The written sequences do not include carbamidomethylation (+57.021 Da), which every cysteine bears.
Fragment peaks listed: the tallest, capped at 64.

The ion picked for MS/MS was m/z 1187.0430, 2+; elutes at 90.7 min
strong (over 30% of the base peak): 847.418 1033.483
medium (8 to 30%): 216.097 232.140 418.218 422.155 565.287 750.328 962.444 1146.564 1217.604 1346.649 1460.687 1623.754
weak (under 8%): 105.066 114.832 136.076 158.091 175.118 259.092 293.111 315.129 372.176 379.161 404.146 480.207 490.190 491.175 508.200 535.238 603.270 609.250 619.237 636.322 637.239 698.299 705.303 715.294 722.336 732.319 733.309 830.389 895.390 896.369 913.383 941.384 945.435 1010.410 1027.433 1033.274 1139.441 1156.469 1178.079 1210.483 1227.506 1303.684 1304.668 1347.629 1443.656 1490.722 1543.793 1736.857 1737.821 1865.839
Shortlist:
* SQYEELYNEAIADPNAFWGR, probability 99%
Mods: none | Formula: C107H149N27O35 | Calculated mass: 2372.0709 Da | Explained intensity: 90% | Bonds covered: 17 of 19 | Source protein: Acetyl-coenzyme A synthetase (AXG93_868s1380, A0A176VK83) | Residues: 62-81 | Protein's organism: Marchantia polymorpha | Residues the ladder does not order: S1-Q2, P14-N15
What each peak is: 175.12: y1 | 232.14: y2 | 418.22: y3 | 565.29: y4 | 636.32: y5 | 847.42: y7 | 962.44: y8 | 1033.48: y9 | 1146.56: y10 | 1217.60: y11 | 1346.65: y12 | 1460.69: y13 | 1623.75: y14 | 216.10: b2 | 379.16: b3 | 508.20: b4 | 637.24: b5 | 750.33: b6 | 913.38: b7 | 1027.43: b8 | 1156.47: b9 | 1227.51: b10 | 158.09: y1-17 | 830.39: y7-17 | 1443.66: y13-17 | 722.34: y13-17^2 | 490.19: b4-18 | 491.18: b4-17 | 619.24: b5-18 | 732.32: b6-18 | 733.31: b6-17 | 896.37: b7-17 | 1010.41: b8-17 | 1139.44: b9-17 | 1210.48: b10-17 | 480.21: a4 | 609.25: a5 | 259.09: internal-EE | 293.11: internal-YE | 315.13: internal-NEA | 372.18: internal-EEL | 404.15: internal-YEE-18 | 422.16: internal-YEE | 535.24: internal-YEEL | 136.08: imm. Y

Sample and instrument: The sample analysed here came from Marchantia polymorpha. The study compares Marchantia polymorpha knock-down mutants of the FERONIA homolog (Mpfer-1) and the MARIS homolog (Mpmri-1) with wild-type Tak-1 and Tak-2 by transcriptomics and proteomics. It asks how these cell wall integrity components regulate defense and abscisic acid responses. Sample conditions: run type: fraction series; material: thallus with rhizoids; pooled conditions: Tak-1, Tak-2, Mpfer-1, Mpmri-1; extract: strong cation exchange fractionation; fraction: SCX fraction 7. Digestion protease: trypsin. Instrument used: Q Exactive Plus. Fragmentation used: HCD.